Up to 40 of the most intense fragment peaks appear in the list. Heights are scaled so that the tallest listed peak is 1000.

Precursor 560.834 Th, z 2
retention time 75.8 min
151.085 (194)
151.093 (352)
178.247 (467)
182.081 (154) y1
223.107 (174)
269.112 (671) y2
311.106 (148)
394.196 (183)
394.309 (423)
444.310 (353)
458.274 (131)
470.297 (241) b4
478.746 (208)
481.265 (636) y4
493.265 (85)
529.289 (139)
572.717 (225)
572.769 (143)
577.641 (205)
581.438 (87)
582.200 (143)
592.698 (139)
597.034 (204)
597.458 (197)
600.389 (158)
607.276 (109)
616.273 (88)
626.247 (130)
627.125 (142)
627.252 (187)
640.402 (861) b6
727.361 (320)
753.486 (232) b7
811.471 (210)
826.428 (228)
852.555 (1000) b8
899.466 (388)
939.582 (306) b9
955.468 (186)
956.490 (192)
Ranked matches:
* KEVLGILVSY: confident
PTMs: none | Molecular formula: C53H89N11O15 | Share of listed intensity explained: 39% | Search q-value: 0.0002 | Protein match: Beta-arrestin-2 (ARRB2, P32121) | Taxon: Homo sapiens

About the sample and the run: Source organism: Homo sapiens. Conditions of this sample: material: CD34-enriched hematopoietic progenitor cells from mobilized blood; clinical group: benign (no hematological malignancy); extract: HLA class I peptides (W6/32 immunoaffinity); method: nano-LC-MS/MS, Orbitrap Fusion Lumos, CID, positive. Prep note: protease digestion skipped. Fragmentation | CID.